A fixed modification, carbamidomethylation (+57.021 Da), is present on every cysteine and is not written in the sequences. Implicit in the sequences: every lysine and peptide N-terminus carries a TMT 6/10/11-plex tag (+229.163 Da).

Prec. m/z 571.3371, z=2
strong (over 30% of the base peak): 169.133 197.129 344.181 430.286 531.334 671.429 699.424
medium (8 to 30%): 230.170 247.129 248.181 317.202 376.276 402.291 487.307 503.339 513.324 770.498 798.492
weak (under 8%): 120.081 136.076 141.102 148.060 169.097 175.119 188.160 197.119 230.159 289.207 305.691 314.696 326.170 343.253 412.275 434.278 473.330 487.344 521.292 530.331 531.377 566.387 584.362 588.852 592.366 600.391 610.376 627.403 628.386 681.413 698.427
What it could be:
  SLTPAVPVE, probability 99%
Modified residues: only the fixed ones
Chemical formula: C49[13C]4H89N10[15N]O16
Calculated monoisotopic mass: 1140.6593 Da
Error: +0.3 ppm
Bonds covered: 8 of 8
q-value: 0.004
Neutral mass: 1140.660 Da
Cleavage: one end was not made by the enzyme
Order taken from the database: none
Assigned peaks: y1 (148.06); y2 (247.13); y3 (344.18); b1 (317.20); b2 (430.29); b3 (531.33); b4 (628.39); b5 (699.42); b6 (798.49); y3-18 (326.17); b2-18 (412.28); b3-18 (513.32); b4-18 (610.38); b5-18 (681.41); a1 (289.21); a2 (402.29); a3 (503.34); a4 (600.39); a5 (671.43); a6 (770.50); int. PA-28 (141.10); int. PA (169.10); int. VP-28 (169.13); int. VP (197.13); tag ion (230.17)

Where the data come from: Source organism: Homo sapiens. Digestion of the proteins employed trypsin. Mass spectrometer: Q Exactive. Fragmentation method: HCD.